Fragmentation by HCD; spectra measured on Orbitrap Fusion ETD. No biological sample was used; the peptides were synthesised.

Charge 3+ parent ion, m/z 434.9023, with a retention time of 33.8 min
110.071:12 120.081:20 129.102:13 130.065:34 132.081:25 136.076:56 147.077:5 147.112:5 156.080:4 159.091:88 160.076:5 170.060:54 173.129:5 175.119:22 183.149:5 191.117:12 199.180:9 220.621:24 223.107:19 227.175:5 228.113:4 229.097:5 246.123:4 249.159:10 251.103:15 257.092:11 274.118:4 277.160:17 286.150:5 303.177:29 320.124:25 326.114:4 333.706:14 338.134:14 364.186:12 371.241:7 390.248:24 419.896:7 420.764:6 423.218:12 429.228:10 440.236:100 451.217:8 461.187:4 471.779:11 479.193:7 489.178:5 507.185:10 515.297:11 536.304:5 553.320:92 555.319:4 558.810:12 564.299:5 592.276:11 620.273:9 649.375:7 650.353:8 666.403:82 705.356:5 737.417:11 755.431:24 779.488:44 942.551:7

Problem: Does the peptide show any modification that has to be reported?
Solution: No, nothing to report.

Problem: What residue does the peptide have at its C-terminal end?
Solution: Arginine, symbol R.

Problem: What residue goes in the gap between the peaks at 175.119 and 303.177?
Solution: That is a gap of 128.058, so it matches glutamine (Q) (residue mass 128.059).

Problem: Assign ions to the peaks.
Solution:
175.119	y1
303.177	y2
440.236	y3
220.621	y3(2+)
553.320	y4
277.160	y4(2+)
666.403	y5
333.706	y5(2+)
779.488	y6
390.248	y6(2+)
942.551	y7
471.779	y7(2+)
515.297	y8(2+)
558.810	y9(2+)
274.118	b2
286.150	y2-NH3
649.375	y5-NH3
246.123	a2
429.228	precursor-NH3(3+)
199.180	int(LL-CO)
223.107	int(SY-CO)
227.175	int(LL)
251.103	int(SY)
320.124	int(SSY-H2O)
338.134	int(SSY)
364.186	int(SYL)
451.217	int(SSYL)
110.071	imm. H
136.076	imm. Y
159.091	imm. W

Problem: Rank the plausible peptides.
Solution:
1) WSSYLLIHQR (prob. 99%)